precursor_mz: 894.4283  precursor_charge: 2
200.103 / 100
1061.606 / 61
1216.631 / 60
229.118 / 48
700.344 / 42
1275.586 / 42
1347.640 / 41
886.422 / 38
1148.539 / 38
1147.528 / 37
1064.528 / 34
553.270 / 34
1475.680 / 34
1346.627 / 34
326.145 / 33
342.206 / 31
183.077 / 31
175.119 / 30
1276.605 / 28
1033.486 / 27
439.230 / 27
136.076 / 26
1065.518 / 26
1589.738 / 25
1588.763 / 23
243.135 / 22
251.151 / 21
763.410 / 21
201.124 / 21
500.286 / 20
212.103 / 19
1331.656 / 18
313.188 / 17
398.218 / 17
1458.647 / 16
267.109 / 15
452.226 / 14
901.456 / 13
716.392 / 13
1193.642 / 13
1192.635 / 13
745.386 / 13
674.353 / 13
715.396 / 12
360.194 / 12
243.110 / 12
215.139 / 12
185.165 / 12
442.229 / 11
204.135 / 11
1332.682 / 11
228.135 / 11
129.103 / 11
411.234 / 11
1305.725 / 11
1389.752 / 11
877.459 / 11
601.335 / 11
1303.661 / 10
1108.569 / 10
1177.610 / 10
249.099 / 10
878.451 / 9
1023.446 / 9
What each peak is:
imm. Y 136.076
y1 175.119
b2-NH3 183.077
b2 200.103
b3 313.188
b4 442.229
y3 452.226
y4 553.270
y5 700.344
y6 886.422
y7 1033.486
y8 1147.528
y8 M+1 1148.539
y9 1275.586
y10 1346.627
y10 M+1 1347.640
y11-NH3 1458.647
y11 1475.680
y12 1588.763
Call: AQIEAQNFWFTYNR - secure
Formula: C83H114N22O23
Calculated monoisotopic mass: 1786.8427 Da
Precursor error: -0.4 ppm
Share of listed intensity explained: 43%
Observed mass: 1786.842 Da
Residues the ladder does not order: A1-Q2, Y12-N13
Probably mixed in: VEILDPELNPISYGAR (2+, m/z 893.48): b2 229.118, b3 342.206, y7 763.410, y8 877.459, y11 1216.631, y12 1331.656

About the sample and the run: Protein digestion was performed with trypsin. Dissociation method: HCD.